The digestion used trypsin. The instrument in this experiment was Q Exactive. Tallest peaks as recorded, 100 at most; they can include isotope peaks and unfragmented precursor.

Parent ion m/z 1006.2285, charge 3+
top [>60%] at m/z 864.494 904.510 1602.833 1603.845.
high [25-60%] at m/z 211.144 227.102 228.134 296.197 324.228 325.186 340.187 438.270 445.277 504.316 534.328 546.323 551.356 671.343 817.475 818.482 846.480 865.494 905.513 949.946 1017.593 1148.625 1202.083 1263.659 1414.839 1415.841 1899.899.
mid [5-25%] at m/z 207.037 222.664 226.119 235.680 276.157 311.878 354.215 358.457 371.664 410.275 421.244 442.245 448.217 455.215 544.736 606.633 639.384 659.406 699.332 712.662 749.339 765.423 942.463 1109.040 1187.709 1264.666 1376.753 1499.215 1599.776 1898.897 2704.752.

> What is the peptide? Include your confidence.
1. INPLLPQKPVAGSVPEIDMLSGTITGQLK [99%]

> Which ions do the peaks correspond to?
211.144 int(PL), 226.119 int(PQ), 227.102 int(PE), 228.134 b2, 324.228 int(PLL), 325.186 b3, 340.187 int(PEI), 354.215 int(PQK), 410.275 a4, 421.244 b4-NH3, 438.270 b4, 445.277 y4, 455.215 int(PEID), 534.328 b5-NH3, 546.323 y5, 551.356 b5, 659.406 y6, 817.475 y8, 818.482 y8 isotope, 904.510 y9, 905.513 y9 isotope, 1017.593 y10, 1148.625 y11, 1263.659 y12, 1264.666 y12 isotope, 1376.753 y13, 1414.839 b14, 1415.841 b14 isotope, 1602.833 y15, 1603.845 y15 isotope

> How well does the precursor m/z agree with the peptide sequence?
Theoretical m/z = 1006.2299, thus error = -1.4 ppm.

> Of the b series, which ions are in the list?
b2, b3, b4, b5 and b14.

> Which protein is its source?
2-oxoadipate dehydrogenase complex component E1 (DHTKD1, A0A671UZF0), residues 78 to 106.

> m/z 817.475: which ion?
m/z: 817.475 | Ion: y8 | Description: the last 8 residues (GTITGQLK), charge 1+